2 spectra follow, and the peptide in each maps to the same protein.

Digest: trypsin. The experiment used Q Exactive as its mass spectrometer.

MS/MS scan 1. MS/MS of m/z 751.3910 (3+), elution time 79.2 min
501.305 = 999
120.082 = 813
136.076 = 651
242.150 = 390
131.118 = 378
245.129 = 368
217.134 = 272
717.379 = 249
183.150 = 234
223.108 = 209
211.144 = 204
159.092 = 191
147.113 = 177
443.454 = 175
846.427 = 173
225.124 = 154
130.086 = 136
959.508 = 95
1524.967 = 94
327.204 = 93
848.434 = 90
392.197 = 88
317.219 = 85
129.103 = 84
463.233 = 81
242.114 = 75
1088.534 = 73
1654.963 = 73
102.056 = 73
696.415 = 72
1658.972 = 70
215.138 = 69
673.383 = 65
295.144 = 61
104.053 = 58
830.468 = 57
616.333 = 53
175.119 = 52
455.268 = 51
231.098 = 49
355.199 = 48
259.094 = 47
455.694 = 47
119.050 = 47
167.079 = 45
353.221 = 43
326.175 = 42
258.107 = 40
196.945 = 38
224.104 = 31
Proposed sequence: LQPLPFFASYEEITDPSGIK (prob. 0.99)
What each peak is: 147.113: y1 +K, 317.219: y3 +GI, 501.305: y5 +PS, 616.333: y6 +D, 717.379: y7 +T, 830.468: y8 +I, 959.508: y9 +E, 242.150: b2 +LQ, 696.415: b6, 129.103: y1-H2O, 130.086: y1-NH3, 225.124: b2-NH3, 183.150: internal-PL-CO, 211.144: internal-PL, 215.138: internal-IT, 217.134: internal-PF-CO, 224.104: internal-PSG-H2O, 231.098: internal-EE-CO, 242.114: internal-PSG, 245.129: internal-PF, 259.094: internal-EE, 295.144: internal-FF, 355.199: internal-PSGI, 392.197: internal-PFF, 455.268: internal-PLPF, 463.233: internal-PFFA, 102.056: imm E, 120.082: imm F, 136.076: imm Y

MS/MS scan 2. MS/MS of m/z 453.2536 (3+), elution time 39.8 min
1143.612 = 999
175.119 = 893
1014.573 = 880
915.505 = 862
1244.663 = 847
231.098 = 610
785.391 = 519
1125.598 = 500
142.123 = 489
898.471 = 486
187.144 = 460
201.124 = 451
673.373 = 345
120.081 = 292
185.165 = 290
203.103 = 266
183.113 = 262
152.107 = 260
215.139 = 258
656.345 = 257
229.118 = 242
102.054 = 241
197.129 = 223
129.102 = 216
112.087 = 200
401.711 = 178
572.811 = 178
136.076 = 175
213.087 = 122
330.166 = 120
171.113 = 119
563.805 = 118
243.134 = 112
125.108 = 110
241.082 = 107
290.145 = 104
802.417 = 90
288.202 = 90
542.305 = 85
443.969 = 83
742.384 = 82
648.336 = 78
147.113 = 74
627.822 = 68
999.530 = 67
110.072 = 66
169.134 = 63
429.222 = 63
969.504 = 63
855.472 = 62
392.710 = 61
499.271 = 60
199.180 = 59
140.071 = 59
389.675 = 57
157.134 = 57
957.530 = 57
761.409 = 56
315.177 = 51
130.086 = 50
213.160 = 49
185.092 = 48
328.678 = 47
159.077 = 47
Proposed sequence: LTEVIENLRDR (prob. 0.99)
What each peak is: 175.119: y1 +R, 290.145: y2 +D, 673.373: y5 +NLR, 802.417: y6 +E, 401.711: y6++, 915.505: y7 +I, 1014.573: y8 +V, 1143.612: y9 +E, 1244.663: y10 +T, 215.139: b2 +LT, 429.222: y3-NH3, 542.305: y4-NH3, 656.345: y5-NH3, 328.678: y5-NH3++, 785.391: y6-NH3, 392.710: y6-H2O++, 898.471: y7-NH3, 499.271: y8-NH3++, 1125.598: y9-H2O, 197.129: b2-H2O, 187.144: a2, 185.165: internal-VI-CO, 201.124: internal-EV-CO, 203.103: internal-TE-CO, 213.087: internal-TE-H2O, 213.160: internal-VI, 229.118: internal-EV, 231.098: internal-TE, 243.134: internal-IE, 330.166: internal-TEV, 102.054: imm E, 112.087: imm R-NH3

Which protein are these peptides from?
Major capsid protein E (FUT82_00560, A0A0B7GZV8, Treponema phagedenis).

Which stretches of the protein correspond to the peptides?
LTEVIENLRDR (117-127), LQPLPFFASYEEITDPSGIK (289-308).

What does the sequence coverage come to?
Coverage = 31/331 residues = 9%.